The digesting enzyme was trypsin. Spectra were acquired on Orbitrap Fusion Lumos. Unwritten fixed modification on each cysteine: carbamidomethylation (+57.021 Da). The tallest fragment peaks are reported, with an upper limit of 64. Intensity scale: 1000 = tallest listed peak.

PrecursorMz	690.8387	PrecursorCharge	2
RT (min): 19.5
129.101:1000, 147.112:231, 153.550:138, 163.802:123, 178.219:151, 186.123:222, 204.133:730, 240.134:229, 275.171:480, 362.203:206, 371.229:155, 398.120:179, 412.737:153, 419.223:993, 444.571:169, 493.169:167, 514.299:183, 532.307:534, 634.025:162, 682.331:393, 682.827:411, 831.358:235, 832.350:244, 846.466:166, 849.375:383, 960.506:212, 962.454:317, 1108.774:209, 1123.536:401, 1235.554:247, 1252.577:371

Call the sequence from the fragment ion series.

Neutral mass 1379.663 Da (precursor m/z 690.8387, 2+).

Reading the y ions from the C-terminus, with water plus a proton (19.018) as the start:
y1 147.112: +128.094 = K
y2 204.133: +57.021 = G
y3 275.171: +71.038 = A
y4 362.203: +87.032 = S
y5 419.223: +57.020 = G
y6 532.307: +113.084 = L/I
y 846.466: +314.159 = a gap that may be K + W (this step gives no order)
y 960.506: +114.040 = N
y 1123.536: +163.030 = M(+31.99)
y 1252.577: +129.041 = E
Beyond the last y ion, up to the whole peptide (MH+): 128.09 = K

With a proton (1.007) as the starting point, the b ladder from the N-terminus reads:
b 849.375: +848.368 = a gap, not read here
b 962.454: +113.079 = L/I

Together the steps give KEM(+31.99)N<gap 314.159>LGSAGK, with each open stretch written as its mass. L = Leu or Ile.

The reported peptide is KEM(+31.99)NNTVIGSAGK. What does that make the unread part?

314.159 = NTV (calculated 314.159)
The whole peptide comes to 1379.671 Da, against 1379.663 measured.

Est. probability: 90%
Marked peaks: 147.112: y1, 204.133: y2, 275.171: y3, 362.203: y4, 419.223: y5, 532.307: y6, 846.466: y9, 960.506: y10, 1123.536: y11, 1252.577: y12, 849.375: b7, 962.454: b8, 129.101: y1-H2O, 186.123: y2-H2O, 514.299: y6-H2O, 1235.554: y12-NH3, 240.134: b2-H2O, 831.358: b7-H2O, 832.350: b7-NH3, 682.331: p-NH3++, 371.229: TVIG internal, 493.169: M(+31.99)NNT internal, 682.827: p-NH3++ isotope